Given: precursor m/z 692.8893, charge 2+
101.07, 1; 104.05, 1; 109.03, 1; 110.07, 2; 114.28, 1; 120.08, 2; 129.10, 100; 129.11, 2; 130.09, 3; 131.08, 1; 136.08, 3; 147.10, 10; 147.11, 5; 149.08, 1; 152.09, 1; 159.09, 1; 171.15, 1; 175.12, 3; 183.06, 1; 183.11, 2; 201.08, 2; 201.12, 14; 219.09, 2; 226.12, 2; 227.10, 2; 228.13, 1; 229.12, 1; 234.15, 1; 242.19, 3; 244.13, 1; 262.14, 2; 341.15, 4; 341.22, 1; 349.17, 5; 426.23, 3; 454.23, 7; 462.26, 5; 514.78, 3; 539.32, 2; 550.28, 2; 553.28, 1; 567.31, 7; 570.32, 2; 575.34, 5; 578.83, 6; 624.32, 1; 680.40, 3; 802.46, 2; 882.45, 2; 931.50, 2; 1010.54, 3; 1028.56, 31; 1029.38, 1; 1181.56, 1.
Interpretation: DLKPENILLSDK
Posterior probability: 99%
Elemental formula: C61H105N15O21; Precursor error: +2.2 ppm; Explained intensity: 77%; Bond coverage: 9 of 11; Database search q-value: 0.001; Source protein: Calcium-dependent protein kinase (CHLRE_13g571700v5, A8HSJ3); Location: 190-201; Order taken from the database: D1-L2, N6-I7
Annotated peaks:
129.10  y1-H2O+
130.09  y1-NH3+
147.11  y1+
201.12  a2+
229.12  b2+
244.13  y2-H2O+
262.14  y2+
341.15  int(PEN)
341.22  int(NIL)
349.17  y3+
454.23  int(PENI)
462.26  y4+
514.78  y9++
567.31  int(PENIL)
570.32  y10-NH3++
575.34  y5+
578.83  y10++
680.40  int(PENILL)
802.46  y7+
931.50  y8+
1010.54  y9-H2O+
1028.56  y9+

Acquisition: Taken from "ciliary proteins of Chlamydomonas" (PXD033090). This sample is of Chlamydomonas reinhardtii origin. The sample: strain: 21gr (CC-1690, mt+); genotype: wild type; material: cilia. The proteins had been digested by trypsin. For these measurements the instrument was Q Exactive HF and fragmentation was done by HCD.